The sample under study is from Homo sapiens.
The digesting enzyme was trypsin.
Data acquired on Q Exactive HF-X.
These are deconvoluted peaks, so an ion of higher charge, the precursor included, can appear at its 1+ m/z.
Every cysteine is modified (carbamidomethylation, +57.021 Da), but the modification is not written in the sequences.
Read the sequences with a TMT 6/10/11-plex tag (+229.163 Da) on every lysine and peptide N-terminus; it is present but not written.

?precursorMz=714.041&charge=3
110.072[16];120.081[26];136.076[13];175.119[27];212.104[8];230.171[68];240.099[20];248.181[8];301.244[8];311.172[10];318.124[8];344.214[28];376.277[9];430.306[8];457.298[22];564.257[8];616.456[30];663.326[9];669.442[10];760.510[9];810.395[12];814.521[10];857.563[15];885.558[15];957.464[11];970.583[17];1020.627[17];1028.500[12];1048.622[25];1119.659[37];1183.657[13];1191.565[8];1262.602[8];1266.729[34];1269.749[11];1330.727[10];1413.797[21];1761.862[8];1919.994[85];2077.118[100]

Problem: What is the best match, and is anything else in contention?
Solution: GKM(+15.99)SAYAFFVQTCR
Reliability: fairly confident, 85%
Also possible: GKMSSYAFFVQTCR, doubtful, 15%

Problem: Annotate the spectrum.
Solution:
m/z 175.119: y(1)
m/z 564.257: y(4)
m/z 663.326: y(5)
m/z 810.395: y(6)
m/z 957.464: y(7)
m/z 1028.500: y(8)
m/z 1191.565: y(9)
m/z 1262.602: y(10)
m/z 1183.657: b(7)
m/z 1330.727: b(8)
m/z 318.124: y(2)-NH3
m/z 814.521: b(4)-CH4SO
m/z 885.558: b(5)-CH4SO
m/z 1048.622: b(6)-CH4SO
m/z 1119.659: b(7)-CH4SO
m/z 1266.729: b(8)-CH4SO
m/z 1413.797: b(9)-CH4SO
m/z 616.456: a(2)
m/z 120.081: imm. F
m/z 136.076: imm. Y
m/z 230.171: intact tag

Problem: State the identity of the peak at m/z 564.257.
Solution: The m/z 564.257 peak is y(4), meaning the last 4 residues (QTCR), charge 1+.